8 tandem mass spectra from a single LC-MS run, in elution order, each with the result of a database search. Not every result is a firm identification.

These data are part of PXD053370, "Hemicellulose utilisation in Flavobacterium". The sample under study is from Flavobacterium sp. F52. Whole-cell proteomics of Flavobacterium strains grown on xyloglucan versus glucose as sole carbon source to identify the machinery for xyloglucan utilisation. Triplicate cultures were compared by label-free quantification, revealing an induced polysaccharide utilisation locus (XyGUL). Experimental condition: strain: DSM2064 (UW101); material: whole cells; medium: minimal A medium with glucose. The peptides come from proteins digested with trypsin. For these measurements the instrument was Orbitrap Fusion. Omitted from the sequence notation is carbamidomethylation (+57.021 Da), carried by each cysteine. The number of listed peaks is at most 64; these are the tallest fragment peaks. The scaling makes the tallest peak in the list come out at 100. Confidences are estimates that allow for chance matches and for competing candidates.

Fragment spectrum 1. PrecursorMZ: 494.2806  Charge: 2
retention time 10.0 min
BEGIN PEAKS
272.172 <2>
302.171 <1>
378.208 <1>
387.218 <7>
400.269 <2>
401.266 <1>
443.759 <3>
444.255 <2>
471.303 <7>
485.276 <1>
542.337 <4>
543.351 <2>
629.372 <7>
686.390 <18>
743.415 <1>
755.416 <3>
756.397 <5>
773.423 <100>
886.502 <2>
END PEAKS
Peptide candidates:
  TISGSAAKPR - 0.99
Observed mass: 986.547 Da
Peak identities: 272.17 y2, 400.27 y3, 471.30 y4, 542.34 y5, 629.37 y6, 686.39 y7, 773.42 y8, 387.22 y8++, 886.50 y9, 443.76 y9++, 302.17 b3, 755.42 y8-H2O, 756.40 y8-NH3, 378.21 y8-H2O++, 485.28 parent-H2O++

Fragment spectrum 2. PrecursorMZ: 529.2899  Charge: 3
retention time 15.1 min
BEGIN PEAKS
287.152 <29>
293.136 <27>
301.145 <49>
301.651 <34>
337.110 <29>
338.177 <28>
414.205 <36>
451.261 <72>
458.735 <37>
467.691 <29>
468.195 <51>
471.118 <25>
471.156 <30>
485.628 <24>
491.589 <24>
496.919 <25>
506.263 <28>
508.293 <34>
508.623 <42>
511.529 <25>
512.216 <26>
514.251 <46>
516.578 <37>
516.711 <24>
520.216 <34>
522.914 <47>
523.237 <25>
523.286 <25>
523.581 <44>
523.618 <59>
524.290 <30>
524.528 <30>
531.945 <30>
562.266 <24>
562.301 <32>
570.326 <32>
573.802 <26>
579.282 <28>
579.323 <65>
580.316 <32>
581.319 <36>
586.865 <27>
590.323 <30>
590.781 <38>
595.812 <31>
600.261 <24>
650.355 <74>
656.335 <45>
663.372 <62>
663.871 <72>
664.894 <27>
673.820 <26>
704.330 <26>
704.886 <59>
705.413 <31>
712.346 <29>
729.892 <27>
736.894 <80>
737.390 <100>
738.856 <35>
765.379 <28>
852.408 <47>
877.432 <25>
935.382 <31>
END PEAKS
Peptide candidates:
  IM(ox)SVKDHIEEIKK - 0.90
Observed mass: 1584.848 Da
Peak identities: 570.33 y9++, 663.37 y11++, 736.89 y12++, 414.21 b7++, 656.34 b11++, 590.78 b10-H2O++, 523.29 parent-H2O+++, 523.62 parent-NH3+++, 663.87 y11++ isotope, 737.39 y12++ isotope

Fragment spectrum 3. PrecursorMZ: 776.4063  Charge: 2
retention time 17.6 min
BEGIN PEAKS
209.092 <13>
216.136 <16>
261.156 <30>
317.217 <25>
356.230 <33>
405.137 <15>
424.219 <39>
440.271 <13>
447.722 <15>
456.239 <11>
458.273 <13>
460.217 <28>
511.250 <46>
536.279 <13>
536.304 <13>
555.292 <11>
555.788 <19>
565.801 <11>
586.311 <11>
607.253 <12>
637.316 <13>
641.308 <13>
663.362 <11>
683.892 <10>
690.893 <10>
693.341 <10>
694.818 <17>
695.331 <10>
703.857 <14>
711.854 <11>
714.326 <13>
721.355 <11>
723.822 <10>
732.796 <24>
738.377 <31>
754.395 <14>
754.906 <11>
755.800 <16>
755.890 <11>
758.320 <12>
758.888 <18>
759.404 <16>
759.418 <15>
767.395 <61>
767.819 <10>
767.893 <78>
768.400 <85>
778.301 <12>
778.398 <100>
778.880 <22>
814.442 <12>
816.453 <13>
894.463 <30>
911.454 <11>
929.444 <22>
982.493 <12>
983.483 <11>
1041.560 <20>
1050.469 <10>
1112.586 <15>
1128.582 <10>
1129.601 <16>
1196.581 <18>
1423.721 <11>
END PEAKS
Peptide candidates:
  KNITNSGVNLSYNK - 0.99
Observed mass: 1550.798 Da
Peak identities: 261.16 y2, 424.22 y3, 511.25 y4, 738.38 y6, 894.46 y8, 1196.58 y11, 1423.72 y13, 356.23 b3, 814.44 b8, 1041.56 b10, 1128.58 b11, 721.36 y6-NH3, 703.86 y13-NH3++, 911.45 b9-NH3, 456.24 b9-NH3++, 555.79 b11-H2O++, 767.40 parent-H2O++, 767.89 parent-NH3++, 768.40 parent-NH3++ isotope

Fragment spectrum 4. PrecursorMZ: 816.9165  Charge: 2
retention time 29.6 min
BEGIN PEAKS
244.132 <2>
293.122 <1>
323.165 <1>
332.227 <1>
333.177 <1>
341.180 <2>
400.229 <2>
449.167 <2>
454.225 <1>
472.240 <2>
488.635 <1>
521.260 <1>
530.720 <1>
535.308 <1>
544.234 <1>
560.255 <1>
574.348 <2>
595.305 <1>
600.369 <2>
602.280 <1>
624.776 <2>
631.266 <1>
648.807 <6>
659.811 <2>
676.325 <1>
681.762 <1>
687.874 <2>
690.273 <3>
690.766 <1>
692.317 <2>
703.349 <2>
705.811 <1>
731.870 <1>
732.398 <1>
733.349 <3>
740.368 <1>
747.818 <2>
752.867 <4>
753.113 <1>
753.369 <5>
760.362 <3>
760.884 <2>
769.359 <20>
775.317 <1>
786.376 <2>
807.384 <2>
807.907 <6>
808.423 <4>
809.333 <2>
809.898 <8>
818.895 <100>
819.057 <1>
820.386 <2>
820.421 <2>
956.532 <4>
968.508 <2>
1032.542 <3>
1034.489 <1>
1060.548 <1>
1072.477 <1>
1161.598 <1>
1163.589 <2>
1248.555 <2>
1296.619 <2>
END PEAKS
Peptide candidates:
  KDDIETDIEELGKK - 0.90
Observed mass: 1631.818 Da
Peak identities: 332.23 y3, 574.35 y5, 1032.54 y9, 1161.60 y10, 752.87 y13++, 244.13 b2, 472.24 b4, 400.23 y7-NH3++, 454.23 b4-H2O, 807.91 parent-H2O++, 808.42 parent-NH3++, 753.37 y13++ isotope

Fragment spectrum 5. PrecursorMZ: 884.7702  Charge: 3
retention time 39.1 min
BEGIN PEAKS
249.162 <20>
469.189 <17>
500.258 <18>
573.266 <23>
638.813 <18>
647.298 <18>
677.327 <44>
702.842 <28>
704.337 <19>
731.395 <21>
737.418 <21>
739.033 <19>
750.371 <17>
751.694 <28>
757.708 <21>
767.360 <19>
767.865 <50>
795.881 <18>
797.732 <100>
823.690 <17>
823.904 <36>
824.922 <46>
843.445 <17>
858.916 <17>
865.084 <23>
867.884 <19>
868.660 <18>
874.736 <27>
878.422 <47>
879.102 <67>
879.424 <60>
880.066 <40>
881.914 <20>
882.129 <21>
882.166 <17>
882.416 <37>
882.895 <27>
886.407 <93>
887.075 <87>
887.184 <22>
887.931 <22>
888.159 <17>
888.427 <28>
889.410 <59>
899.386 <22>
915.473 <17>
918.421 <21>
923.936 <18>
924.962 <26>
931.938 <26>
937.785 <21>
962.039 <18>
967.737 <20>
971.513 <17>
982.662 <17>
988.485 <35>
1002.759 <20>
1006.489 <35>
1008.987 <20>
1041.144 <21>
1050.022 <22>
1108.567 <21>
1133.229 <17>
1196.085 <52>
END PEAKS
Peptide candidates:
  YLYDHLDKDQLEIDTINFSGPR - 0.60
  none of these - 0.40
Observed mass: 2651.289 Da
Peak identities: 677.33 y6, 1006.49 y9, 702.84 b11++, 767.36 b12++, 823.90 b13++, 931.94 b15++, 988.49 b16++, 573.27 b9-H2O++, 249.16 a2

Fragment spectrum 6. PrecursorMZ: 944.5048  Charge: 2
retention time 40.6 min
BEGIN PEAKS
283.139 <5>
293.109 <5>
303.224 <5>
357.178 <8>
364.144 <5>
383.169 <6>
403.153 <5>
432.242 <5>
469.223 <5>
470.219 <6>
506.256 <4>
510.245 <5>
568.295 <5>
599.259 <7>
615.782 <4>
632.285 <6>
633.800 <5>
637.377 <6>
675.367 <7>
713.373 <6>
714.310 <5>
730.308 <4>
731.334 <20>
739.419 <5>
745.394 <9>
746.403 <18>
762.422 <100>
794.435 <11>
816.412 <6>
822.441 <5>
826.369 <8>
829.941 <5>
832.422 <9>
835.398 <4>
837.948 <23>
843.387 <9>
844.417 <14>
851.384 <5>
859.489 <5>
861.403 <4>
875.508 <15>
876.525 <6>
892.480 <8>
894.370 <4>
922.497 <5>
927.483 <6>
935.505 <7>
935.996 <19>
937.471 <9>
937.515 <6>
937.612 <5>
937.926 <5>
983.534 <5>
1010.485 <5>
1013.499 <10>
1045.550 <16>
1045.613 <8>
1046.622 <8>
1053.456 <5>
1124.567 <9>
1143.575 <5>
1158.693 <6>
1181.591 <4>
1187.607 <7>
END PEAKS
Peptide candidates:
  NVSWENLGLIPNTFRK - 0.90
Observed mass: 1886.995 Da
Peak identities: 762.42 y6, 875.51 y7, 1045.61 y9, 1158.69 y10, 794.44 y13++, 837.95 y14++, 730.31 b6, 843.39 b7, 1013.50 b9, 745.39 y6-NH3, 283.14 b3-H2O, 469.22 b4-H2O, 826.37 b7-NH3, 935.51 parent-H2O++, 936.00 parent-NH3++, 357.18 internal ENL, 1046.62 y9 isotope

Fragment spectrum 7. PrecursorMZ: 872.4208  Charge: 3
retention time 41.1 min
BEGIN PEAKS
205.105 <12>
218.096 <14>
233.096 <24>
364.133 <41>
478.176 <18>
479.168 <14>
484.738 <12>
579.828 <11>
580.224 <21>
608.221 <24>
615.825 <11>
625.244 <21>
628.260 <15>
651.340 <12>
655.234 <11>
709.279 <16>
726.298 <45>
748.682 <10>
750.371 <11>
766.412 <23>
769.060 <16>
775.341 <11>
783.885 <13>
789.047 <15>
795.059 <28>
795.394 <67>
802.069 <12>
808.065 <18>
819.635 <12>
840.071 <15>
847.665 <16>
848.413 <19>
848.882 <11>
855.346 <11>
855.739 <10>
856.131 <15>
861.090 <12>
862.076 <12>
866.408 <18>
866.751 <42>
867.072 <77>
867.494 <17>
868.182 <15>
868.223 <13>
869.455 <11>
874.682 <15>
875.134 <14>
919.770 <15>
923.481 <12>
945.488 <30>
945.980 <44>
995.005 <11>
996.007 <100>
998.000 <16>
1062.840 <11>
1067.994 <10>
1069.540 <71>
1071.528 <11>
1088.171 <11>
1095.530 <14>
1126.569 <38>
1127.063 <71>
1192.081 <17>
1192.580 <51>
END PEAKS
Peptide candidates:
  TMMNFTFPDVEDEVWKEQLKK - 0.90
Observed mass: 2614.241 Da
Peak identities: 945.49 y15++, 996.01 y16++, 1069.54 y17++, 1126.57 y18++, 1192.08 y19++, 795.06 y19+++, 233.10 b2, 364.13 b3, 478.18 b4, 625.24 b5, 726.30 b6, 608.22 b5-NH3, 709.28 b6-NH3, 855.35 b7-H2O, 866.41 parent-H2O+++, 866.75 parent-NH3+++, 795.39 y19+++ isotope, 1127.06 y18++ isotope

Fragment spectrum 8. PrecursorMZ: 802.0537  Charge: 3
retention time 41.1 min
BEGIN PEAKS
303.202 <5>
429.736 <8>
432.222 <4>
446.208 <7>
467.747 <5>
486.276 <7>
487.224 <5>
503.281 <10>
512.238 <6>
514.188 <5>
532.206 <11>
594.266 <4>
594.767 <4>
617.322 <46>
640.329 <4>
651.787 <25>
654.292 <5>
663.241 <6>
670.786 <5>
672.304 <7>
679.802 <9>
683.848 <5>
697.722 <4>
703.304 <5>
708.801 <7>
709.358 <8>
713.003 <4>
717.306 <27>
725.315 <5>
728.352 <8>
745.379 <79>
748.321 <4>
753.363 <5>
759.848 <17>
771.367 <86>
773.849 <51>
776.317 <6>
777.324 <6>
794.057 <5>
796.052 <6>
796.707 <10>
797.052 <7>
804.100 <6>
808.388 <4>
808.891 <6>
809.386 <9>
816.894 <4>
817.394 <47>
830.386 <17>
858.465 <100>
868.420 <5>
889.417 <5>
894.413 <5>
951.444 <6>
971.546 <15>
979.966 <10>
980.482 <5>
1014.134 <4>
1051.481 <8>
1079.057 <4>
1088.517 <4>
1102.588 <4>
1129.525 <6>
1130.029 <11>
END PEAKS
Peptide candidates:
  MKDAPEVPGDFDMILQNAEGVK - 0.99
Observed mass: 2403.139 Da
Peak identities: 303.20 y3, 503.28 y5, 617.32 y6, 745.38 y7, 858.47 y8, 429.74 y8++, 971.55 y9, 486.28 y9++, 1102.59 y10, 817.39 y15++, 979.97 y18++, 446.21 b4, 672.30 b6, 771.37 b7, 868.42 b8, 594.27 b11++, 651.79 b12++, 717.31 b13++, 773.85 b14++, 830.39 b15++, 894.41 b16++, 951.44 b17++, 1051.48 b19++, 1129.53 b21++, 728.35 y7-NH3, 808.39 y15-H2O++, 808.89 y15-NH3++, 654.29 b6-H2O, 753.36 b7-H2O, 708.80 b13-NH3++, 796.05 parent-H2O+++, 532.21 internal PGDFD, 663.24 internal PGDFDM, 594.77 b11++ isotope, 809.39 y15-NH3++ isotope, 1130.03 b21++ isotope